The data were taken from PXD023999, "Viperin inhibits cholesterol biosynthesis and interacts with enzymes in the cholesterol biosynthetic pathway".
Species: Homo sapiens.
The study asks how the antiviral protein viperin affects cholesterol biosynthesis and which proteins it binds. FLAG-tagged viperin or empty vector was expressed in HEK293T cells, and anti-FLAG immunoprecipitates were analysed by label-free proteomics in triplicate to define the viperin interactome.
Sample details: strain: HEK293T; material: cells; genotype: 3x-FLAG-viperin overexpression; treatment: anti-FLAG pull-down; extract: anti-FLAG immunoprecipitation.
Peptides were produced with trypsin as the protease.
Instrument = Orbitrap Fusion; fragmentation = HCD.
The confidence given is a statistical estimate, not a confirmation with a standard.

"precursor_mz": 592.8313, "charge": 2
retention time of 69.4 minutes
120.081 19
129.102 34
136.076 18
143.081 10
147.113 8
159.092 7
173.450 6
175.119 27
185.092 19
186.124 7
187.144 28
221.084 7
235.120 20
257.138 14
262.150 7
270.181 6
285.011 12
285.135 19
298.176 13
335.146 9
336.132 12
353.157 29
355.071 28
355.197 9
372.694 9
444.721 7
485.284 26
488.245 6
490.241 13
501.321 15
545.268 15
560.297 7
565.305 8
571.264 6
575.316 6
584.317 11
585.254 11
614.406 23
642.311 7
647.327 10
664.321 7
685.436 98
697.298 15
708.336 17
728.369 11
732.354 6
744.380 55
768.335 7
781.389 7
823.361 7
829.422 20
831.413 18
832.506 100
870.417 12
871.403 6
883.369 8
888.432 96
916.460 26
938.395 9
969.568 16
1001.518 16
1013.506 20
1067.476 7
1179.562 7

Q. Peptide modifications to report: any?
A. The answer is no.

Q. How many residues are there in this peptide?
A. The peptide is 10 residues long.

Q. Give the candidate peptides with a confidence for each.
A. TNHFAIVNLR
Certainty: 99%

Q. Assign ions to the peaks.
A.
- y1, 175.12
- y4, 501.32
- y5, 614.41
- y6, 685.44
- y7, 832.51
- y8, 969.57
- y8²⁺, 485.28
- b3, 353.16
- b5, 571.26
- b3-H2O, 335.15
- b3-NH3, 336.13
- precursor-NH3²⁺, 584.32
- imm(F), 120.08